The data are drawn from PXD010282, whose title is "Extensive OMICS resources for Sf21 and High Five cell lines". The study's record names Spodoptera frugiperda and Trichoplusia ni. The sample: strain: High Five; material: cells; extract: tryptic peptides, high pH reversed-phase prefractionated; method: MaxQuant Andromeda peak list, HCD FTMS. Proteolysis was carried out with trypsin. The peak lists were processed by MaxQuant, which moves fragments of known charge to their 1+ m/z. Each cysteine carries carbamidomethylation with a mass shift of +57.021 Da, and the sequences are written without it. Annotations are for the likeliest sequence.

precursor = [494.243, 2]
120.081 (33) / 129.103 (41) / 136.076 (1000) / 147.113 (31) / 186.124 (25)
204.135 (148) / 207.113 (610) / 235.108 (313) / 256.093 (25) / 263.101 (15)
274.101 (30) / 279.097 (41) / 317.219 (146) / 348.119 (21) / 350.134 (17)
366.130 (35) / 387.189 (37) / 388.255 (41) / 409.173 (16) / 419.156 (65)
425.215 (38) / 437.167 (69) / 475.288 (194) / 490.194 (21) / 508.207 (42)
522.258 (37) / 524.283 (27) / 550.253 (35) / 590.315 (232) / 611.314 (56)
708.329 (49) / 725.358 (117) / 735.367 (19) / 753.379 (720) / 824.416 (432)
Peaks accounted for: y(1)-H2O (129.10) | immonium Y (136.08) | y(1) (147.11) | y(2)-H2O (186.12) | y(2) (204.14) | a(2) (207.11) | b(2) (235.11) | internal-DSA-H2O (256.09) | internal-DSA (274.10) | internal-YD (279.10) | y(3) (317.22) | internal-YDS-H2O (348.12) | internal-AYD (350.13) | internal-YDS (366.13) | internal-DSAL (387.19) | y(4) (388.26) | internal-AYDS (437.17) | y(5) (475.29) | y(6) (590.32) | y(7)-H2O (735.37) | y(7) (753.38) | y(8) (824.42)
Best candidate: YAYDSALGK (confident, 99%)
PTMs: none; Formula: C45H66N10O15; Matched intensity: 88%; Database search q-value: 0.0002; From protein: Hemolin (LOC113507179, A0A7E5WY89); Residues: 1964-1972; Species: Trichoplusia ni; Neutral mass: 986.471 Da; Order taken from the database: none